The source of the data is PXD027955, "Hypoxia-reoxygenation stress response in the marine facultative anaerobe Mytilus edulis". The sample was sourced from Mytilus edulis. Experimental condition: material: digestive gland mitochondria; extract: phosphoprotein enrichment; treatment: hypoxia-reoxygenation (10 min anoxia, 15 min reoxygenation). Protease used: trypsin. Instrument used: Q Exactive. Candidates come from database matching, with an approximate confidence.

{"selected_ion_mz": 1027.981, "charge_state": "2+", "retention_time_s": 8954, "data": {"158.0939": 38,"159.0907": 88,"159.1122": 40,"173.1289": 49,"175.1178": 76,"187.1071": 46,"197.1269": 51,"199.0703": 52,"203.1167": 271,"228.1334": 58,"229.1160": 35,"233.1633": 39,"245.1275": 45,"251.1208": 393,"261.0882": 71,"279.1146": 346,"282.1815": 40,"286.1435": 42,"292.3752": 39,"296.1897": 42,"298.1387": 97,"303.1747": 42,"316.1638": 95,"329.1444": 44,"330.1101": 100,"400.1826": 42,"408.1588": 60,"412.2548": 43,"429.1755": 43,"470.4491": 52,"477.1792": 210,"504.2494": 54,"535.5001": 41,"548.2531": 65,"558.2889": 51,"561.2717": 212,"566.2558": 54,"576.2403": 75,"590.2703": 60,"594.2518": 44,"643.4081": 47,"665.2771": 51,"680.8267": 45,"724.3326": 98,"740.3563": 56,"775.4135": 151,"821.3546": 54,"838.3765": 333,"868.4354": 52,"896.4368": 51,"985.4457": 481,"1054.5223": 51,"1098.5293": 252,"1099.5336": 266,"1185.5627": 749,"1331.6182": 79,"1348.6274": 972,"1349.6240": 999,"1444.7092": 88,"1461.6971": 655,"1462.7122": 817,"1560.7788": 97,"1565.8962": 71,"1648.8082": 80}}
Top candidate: FMESVIYSLFNYGSNQR (99%)
PTMs: none
Chemical formula: C93H135N23O28S
Intensity explained: 76%
Source protein: Ras GTPase-activating-like protein IQGAP1,Ras GTPase-activating-like protein IQGAP3,Ras GTPase-activating-like protein IQGAP2 (MEDL_30399, A0A8S3S8P5)
Position in protein: 784-800
Protein's organism: Mytilus edulis
Precursor neutral mass: 2053.947 Da
Residues whose order the peaks leave open: F1-M2, S14-N15
Marked peaks:
175.1178  y1 +R
303.1747  y2 +Q
504.2494  y4 +SN
561.2717  y5 +G
724.3326  y6 +Y
838.3765  y7 +N
985.4457  y8 +F
1098.5293  y9 +L
1185.5627  y10 +S
1348.6274  y11 +Y
1461.6971  y12 +I
1560.7788  y13 +V
279.1146  b2 +FM
408.1588  b3 +E
594.2518  b5 +SV
1331.6182  b11
158.0939  y1-17
821.3546  y7-17
477.1792  b4-18
576.2403  b5-18
251.1208  a2
159.1122  int SV-28
187.1071  int SV
261.0882  int ME
1099.5336  y9 M+1
1349.6240  y11 M+1
1462.7122  y12 M+1